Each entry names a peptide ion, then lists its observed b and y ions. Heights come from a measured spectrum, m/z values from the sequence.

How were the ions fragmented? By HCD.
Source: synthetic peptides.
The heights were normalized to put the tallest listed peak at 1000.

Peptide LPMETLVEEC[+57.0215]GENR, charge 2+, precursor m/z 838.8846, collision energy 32
mz:175.119 int:115 (y1)
mz:211.144 int:324 (b2)
mz:289.162 int:115 (y2)
mz:471.227 int:111 (b4)
mz:475.226 int:79 (y4)
mz:572.275 int:243 (b5)
mz:635.257 int:274 (y5)
mz:764.299 int:412 (y6)
mz:782.343 int:394 (y13++)
mz:893.342 int:930 (y7)
mz:992.410 int:1000 (y8)
mz:1105.494 int:489 (y9)
mz:1206.542 int:787 (y10)
mz:1335.584 int:474 (y11)
mz:1466.625 int:564 (y12)

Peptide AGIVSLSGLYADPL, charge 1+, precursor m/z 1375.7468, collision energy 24
mz:229.155 int:26 (y2)
mz:341.218 int:8 (b4)
mz:344.182 int:6 (y3)
mz:428.250 int:15 (b5)
mz:541.334 int:52 (b6)
mz:578.282 int:14 (y5)
mz:628.366 int:66 (b7)
mz:685.388 int:103 (b8)
mz:691.366 int:16 (y6)
mz:748.388 int:54 (y7)
mz:798.472 int:308 (b9)
mz:835.420 int:83 (y8)
mz:948.504 int:28 (y9)
mz:961.535 int:306 (b10)
mz:1032.572 int:242 (b11)
mz:1035.536 int:60 (y10)
mz:1134.604 int:14 (y11)
mz:1147.599 int:1000 (b12)
mz:1244.652 int:18 (b13)

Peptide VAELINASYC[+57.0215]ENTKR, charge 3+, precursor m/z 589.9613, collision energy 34
mz:171.113 int:1000 (b2)
mz:175.119 int:331 (y1)
mz:300.155 int:618 (b3)
mz:303.214 int:85 (y2)
mz:404.193 int:100 (y6++)
mz:404.262 int:92 (y3)
mz:413.239 int:130 (b4)
mz:485.724 int:187 (y7++)
mz:518.305 int:233 (y4)
mz:526.324 int:14 (b5)
mz:529.240 int:417 (y8++)
mz:564.759 int:362 (y9++)
mz:621.780 int:609 (y10++)
mz:647.347 int:290 (y5)
mz:678.322 int:415 (y11++)
mz:734.864 int:177 (y12++)
mz:799.386 int:112 (y13++)
mz:807.378 int:728 (y6)
mz:834.904 int:98 (y14++)
mz:970.441 int:593 (y7)
mz:1057.473 int:935 (y8)
mz:1128.510 int:496 (y9)
mz:1242.553 int:654 (y10)
mz:1355.637 int:119 (y11)

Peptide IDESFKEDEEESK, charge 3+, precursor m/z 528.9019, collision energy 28
mz:147.113 int:34 (y1)
mz:229.118 int:157 (b2)
mz:234.145 int:74 (y2)
mz:358.161 int:16 (b3)
mz:360.682 int:11 (b6++)
mz:363.187 int:13 (y3)
mz:492.230 int:29 (y4)
mz:497.222 int:40 (y8++)
mz:570.756 int:54 (y9++)
mz:614.272 int:153 (y10++)
mz:621.273 int:37 (y5)
mz:678.794 int:424 (y11++)
mz:736.300 int:1000 (y6)
mz:736.307 int:1000 (y12++)
mz:865.342 int:42 (y7)
mz:993.437 int:22 (y8)

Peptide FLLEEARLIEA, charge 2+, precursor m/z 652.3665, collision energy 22
mz:219.098 int:387 (y2)
mz:261.160 int:667 (b2)
mz:332.182 int:82 (y3)
mz:374.244 int:178 (b3)
mz:430.237 int:52 (b7++)
mz:445.266 int:36 (y4)
mz:486.779 int:286 (b8++)
mz:503.286 int:119 (b4)
mz:522.290 int:212 (y9++)
mz:543.321 int:324 (b9++)
mz:578.832 int:29 (y10++)
mz:601.367 int:101 (y5)
mz:607.843 int:747 (b10++)
mz:632.329 int:54 (b5)
mz:672.404 int:180 (y6)
mz:703.366 int:42 (b6)
mz:801.446 int:278 (y7)
mz:859.467 int:101 (b7)
mz:930.489 int:495 (y8)
mz:972.551 int:396 (b8)
mz:1043.573 int:832 (y9)
mz:1085.635 int:1000 (b9)
mz:1156.657 int:39 (y10)
mz:1214.678 int:17 (b10)

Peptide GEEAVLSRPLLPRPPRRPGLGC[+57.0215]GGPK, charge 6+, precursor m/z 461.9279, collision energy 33
mz:147.113 int:277 (y1)
mz:187.071 int:1000 (b2)
mz:244.166 int:361 (y2)
mz:301.187 int:72 (y3)
mz:316.114 int:51 (b3)
mz:358.208 int:97 (y4)
mz:450.247 int:159 (y13+++)
mz:499.764 int:58 (y10++)
mz:534.632 int:555 (y15+++)
mz:538.310 int:99 (b15+++)
mz:572.326 int:235 (y16+++)
mz:575.261 int:94 (y6)
mz:642.372 int:856 (y18+++)
mz:642.378 int:856 (b17+++)
mz:674.729 int:263 (b18+++)
mz:731.431 int:86 (b20+++)
mz:842.419 int:121 (y9)
mz:842.437 int:121 (b8)

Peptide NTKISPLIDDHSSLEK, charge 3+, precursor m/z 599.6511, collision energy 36
mz:147.113 int:636 (y1)
mz:216.098 int:250 (b2)
mz:276.155 int:229 (y2)
mz:321.184 int:126 (b6++)
mz:344.193 int:135 (b3)
mz:350.685 int:257 (y6++)
mz:408.198 int:158 (y7++)
mz:457.277 int:288 (b4)
mz:465.712 int:82 (y8++)
mz:476.271 int:206 (y4)
mz:522.254 int:234 (y9++)
mz:544.309 int:486 (b5)
mz:563.304 int:576 (y5)
mz:578.796 int:177 (y10++)
mz:627.322 int:699 (y11++)
mz:670.838 int:406 (y12++)
mz:700.362 int:588 (y6)
mz:791.428 int:53 (y14++)
mz:815.389 int:324 (y7)
mz:930.416 int:1000 (y8)
mz:1043.500 int:708 (y9)
mz:1097.584 int:49 (b10)
mz:1156.584 int:205 (y10)
mz:1253.637 int:197 (y11)
mz:1340.669 int:74 (y12)